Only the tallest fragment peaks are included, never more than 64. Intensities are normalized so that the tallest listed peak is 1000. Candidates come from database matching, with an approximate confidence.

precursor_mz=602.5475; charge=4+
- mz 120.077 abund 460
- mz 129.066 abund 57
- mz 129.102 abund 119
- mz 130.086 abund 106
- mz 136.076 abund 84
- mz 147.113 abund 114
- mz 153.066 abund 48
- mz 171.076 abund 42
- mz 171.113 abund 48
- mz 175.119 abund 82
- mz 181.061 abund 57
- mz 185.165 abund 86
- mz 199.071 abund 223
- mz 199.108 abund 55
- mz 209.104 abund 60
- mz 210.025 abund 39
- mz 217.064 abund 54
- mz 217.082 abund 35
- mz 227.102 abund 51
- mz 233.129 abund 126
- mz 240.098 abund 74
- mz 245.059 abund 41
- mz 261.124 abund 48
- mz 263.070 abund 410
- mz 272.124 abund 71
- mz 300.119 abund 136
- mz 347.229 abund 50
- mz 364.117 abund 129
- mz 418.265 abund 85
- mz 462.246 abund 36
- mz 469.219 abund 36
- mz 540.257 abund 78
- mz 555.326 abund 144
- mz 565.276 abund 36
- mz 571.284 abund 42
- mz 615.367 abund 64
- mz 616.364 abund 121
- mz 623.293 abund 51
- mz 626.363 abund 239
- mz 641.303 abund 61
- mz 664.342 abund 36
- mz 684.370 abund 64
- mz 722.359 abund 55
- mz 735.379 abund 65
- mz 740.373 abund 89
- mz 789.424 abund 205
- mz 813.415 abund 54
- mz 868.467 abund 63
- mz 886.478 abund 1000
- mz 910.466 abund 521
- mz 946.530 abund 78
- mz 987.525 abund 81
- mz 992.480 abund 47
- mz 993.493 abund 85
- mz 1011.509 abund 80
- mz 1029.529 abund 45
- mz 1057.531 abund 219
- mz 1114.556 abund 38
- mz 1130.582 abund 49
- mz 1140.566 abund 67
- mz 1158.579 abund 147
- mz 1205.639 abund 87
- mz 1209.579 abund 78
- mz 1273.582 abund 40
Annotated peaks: 147.11 is y1 +K | 347.23 is y3 +TV | 418.27 is y4 +A | 555.33 is y5 +H | 626.36 is y6 +A | 789.42 is y7 +Y | 886.48 is y8 +P | 987.53 is y9 +T | 263.07 is b2 +M[Oxidation]D | 364.12 is b3 +T | 1273.58 is b11 | 129.10 is y1-18 | 130.09 is y1-17 | 868.47 is y8-18 | 199.07 is b2-64 | 245.06 is b2-18 | 300.12 is b3-64 | 1209.58 is b11-64 | 469.22 is int(PYAH) | 540.26 is int(PYAHA) | 641.30 is int(PYAHAT) | 136.08 is immonium Y
Proposed sequence: M[Oxidation]DTPELRPTTDFTPYAHATVK
Estimated confidence: 99%
Other possibilities: none
Modified residues: oxidation on M1; Molecular formula: C106H163N27O35S; Explained intensity: 49%; Taxon: Candidatus Methylomirabilis; Measured neutral mass: 2406.161 Da

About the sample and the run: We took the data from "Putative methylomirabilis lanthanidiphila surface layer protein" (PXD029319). Organism: Candidatus Methylomirabilis lanthanidiphila. Experimental condition: material: enriched S-layer patches from bioreactor enrichment culture; medium: nitrite mineral medium with methane; extract: S-layer enrichment (SDS boiling, ultracentrifugation). The digesting enzyme was trypsin. The data come from Q Exactive.